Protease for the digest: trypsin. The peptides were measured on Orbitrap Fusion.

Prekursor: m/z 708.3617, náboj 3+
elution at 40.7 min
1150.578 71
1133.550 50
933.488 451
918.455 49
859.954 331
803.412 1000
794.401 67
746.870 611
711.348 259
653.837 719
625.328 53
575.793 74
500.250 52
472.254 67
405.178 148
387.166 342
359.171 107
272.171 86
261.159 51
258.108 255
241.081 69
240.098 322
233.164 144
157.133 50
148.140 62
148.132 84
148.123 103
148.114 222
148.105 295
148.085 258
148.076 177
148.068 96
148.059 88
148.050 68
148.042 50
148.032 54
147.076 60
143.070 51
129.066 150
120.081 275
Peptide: EQFILADGVSQSMAAFRPR
Reliability: firm
PTMs: none
Formula: C93H147N27O28S
Calculated monoisotopic mass: 2122.0630 Da
Error: +0.1 ppm
Matched intensity: 73%
Order not fixed by the main ion series: E1-Q2, S10-R17, P18-R19
Peak assignments: {"imm. F": 120.081, "internal FI-CO": 233.164, "b2-H2O": 240.098, "b2-NH3": 241.081, "b2": 258.108, "internal FI": 261.159, "y2": 272.171, "b3-H2O": 387.166, "b3": 405.178, "b4-H2O": 500.250, "y10(2+)": 575.793, "y11(2+)": 625.328, "y12(2+)": 653.837, "y13(2+)": 711.348, "y14(2+)": 746.870, "y15-H2O(2+)": 794.401, "y15(2+)": 803.412, "y16(2+)": 859.954, "y8-NH3": 918.455, "y17(2+)": 933.488, "y10-NH3": 1133.550, "y10": 1150.578}